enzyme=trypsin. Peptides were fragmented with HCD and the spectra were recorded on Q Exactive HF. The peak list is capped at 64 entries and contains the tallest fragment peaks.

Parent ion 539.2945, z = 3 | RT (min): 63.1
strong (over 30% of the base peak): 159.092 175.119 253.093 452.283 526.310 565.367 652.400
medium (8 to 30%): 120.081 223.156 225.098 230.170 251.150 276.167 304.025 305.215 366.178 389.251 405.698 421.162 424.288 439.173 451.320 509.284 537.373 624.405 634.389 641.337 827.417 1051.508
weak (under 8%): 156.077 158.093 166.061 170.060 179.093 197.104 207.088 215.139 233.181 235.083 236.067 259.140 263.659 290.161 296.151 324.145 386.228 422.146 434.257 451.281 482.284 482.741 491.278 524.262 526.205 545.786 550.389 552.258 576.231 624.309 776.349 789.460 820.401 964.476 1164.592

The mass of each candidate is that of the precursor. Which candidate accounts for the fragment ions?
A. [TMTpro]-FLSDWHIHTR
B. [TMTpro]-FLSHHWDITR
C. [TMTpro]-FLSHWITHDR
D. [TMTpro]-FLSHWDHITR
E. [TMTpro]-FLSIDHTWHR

Option: D; peptide: [TMTpro]-FLSHWDHITR.

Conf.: 0.99
Marked peaks: {"526.31": "y4", "452.28": "b1", "159.09": "immonium W", "565.37": "b2", "175.12": "y1", "652.40": "b3", "253.09": "internal DH", "641.34": "y5", "827.42": "y6", "634.39": "b3-H2O", "223.16": "internal HI-CO", "439.17": "internal HWD", "120.08": "immonium F", "251.15": "internal HI", "424.29": "a1", "276.17": "y2", "389.25": "y3", "305.22": "cleaved tag", "225.10": "internal SH", "624.41": "a3", "366.18": "internal DHI", "1051.51": "y8", "509.28": "y4-NH3", "537.37": "a2", "405.70": "y6-NH3 2+", "158.09": "y1-NH3", "259.14": "y2-NH3", "964.48": "y7", "263.66": "y4 2+", "197.10": "internal SH-CO", "296.15": "internal HW-CO", "545.79": "b6 2+", "324.15": "internal HW", "207.09": "internal SH-H2O", "789.46": "b4", "482.74": "y7 2+", "215.14": "internal IT", "624.31": "y5-NH3", "552.26": "internal WDHI", "1164.59": "y9", "526.21": "internal SHWD", "386.23": "b4-H2O 2+", "524.26": "internal LSHW", "576.23": "internal HWDH"}